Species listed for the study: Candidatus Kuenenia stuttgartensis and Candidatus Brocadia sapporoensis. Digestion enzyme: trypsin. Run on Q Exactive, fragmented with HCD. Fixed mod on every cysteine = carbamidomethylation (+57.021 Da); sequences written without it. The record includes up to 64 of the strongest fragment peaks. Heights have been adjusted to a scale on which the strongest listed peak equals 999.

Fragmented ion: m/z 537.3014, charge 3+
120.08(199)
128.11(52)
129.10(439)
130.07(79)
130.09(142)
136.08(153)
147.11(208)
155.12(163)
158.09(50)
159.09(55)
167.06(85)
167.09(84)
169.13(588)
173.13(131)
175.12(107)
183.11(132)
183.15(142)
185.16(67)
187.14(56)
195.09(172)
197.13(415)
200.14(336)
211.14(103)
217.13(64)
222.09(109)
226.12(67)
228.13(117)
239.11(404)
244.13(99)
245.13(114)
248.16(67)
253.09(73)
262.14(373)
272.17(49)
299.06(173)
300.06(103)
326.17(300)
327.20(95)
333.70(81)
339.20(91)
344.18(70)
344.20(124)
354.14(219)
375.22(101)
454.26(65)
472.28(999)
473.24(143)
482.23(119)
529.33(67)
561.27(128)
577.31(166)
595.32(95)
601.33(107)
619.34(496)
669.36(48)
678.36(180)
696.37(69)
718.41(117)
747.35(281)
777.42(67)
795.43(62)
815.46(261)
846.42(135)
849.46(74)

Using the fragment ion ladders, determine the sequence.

The precursor's neutral mass is 1608.882 Da, given m/z 537.3014 and charge 3+.

For the y series, read from the C-terminus and start from water plus a proton (19.018):
y1 147.11: +128.09 = K
y2 262.14: +115.03 = D
y3 375.22: +113.08 = L/I
y4 472.28: +97.06 = P
y5 619.34: +147.06 = F
y6 718.41: +99.07 = V
y7 815.46: +97.05 = P
The last y ion falls 794.43 short of MH+, which corresponds to an unread stretch

The b series goes from the N-terminus, and its starting value is a proton (1.007):
b2 239.11: +238.10 = a gap, perhaps H + T
b3 354.14: +115.03 = D
b4 482.23: +128.09 = K
b5 595.32: +113.09 = L/I
b6 696.37: +101.05 = T
b7 795.43: +99.06 = V

Combined: [238.10]DKLTVPVFPLDK. These steps give only the mass of each gap. Each L may be isoleucine.

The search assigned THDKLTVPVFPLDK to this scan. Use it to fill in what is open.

- TH: calculated 238.107, observed 238.10
Whole peptide: calculated 1608.888 Da, measured 1608.882.

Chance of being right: 0.99
Fragment ions: 120.08: immonium F, 129.10: y1-H2O, 130.09: y1-NH3, 147.11: y1, 169.13: internal VP-CO, 183.15: internal PL-CO, 197.13: internal VP, 211.14: internal PL, 217.13: internal FP-CO, 239.11: b2, 244.13: y2-H2O, 245.13: internal FP, 253.09: internal HD, 262.14: y2, 326.17: internal PLD, 344.20: internal PVF, 354.14: b3, 375.22: y3, 454.26: y4-H2O, 472.28: y4, 473.24: internal FPLD, 482.23: b4, 577.31: b5-H2O, 595.32: b5, 601.33: y5-H2O, 619.34: y5, 669.36: internal PVFPLD, 678.36: b6-H2O, 696.37: b6, 718.41: y6, 777.42: b7-H2O, 795.43: b7, 815.46: y7